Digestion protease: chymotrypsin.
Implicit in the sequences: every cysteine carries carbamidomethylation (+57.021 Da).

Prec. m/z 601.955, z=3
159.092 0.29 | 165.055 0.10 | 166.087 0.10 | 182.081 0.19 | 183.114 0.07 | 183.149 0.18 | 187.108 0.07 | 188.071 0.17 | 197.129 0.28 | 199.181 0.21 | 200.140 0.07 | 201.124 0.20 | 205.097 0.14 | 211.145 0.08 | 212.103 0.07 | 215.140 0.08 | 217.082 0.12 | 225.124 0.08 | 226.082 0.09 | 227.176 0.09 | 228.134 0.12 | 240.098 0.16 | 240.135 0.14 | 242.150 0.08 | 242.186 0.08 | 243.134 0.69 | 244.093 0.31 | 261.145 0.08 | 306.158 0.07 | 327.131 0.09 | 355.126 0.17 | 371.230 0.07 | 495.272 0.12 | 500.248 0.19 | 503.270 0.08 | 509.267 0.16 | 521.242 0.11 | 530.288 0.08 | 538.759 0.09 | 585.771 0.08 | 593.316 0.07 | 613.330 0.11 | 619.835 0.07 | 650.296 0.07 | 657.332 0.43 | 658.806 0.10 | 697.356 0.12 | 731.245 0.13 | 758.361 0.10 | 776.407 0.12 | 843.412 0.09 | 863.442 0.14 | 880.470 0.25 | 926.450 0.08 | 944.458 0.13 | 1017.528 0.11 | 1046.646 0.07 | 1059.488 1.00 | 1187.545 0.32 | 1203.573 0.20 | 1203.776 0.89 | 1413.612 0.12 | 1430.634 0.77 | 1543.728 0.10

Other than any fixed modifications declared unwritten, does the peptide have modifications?
No, there is none to report.

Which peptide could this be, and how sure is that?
{"KREGADWTDQQDLEL": "99%"}

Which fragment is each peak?
261.145 = y2 +EL | 657.332 = b6 | 843.412 = b7 +W | 944.458 = b8 +T | 1059.488 = b9 +D | 1187.545 = b10 +Q | 1430.634 = b12 +QD | 1543.728 = b13 +L | 243.134 = y2-H2O | 926.450 = b8-H2O | 521.242 = b9-H2O++ | 1413.612 = b12-NH3 | 244.093 = GAD internal | 159.092 = imm(W)

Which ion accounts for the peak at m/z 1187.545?
m/z 1187.545 represents b10, namely the first 10 residues (KREGADWTDQ), charge 1+.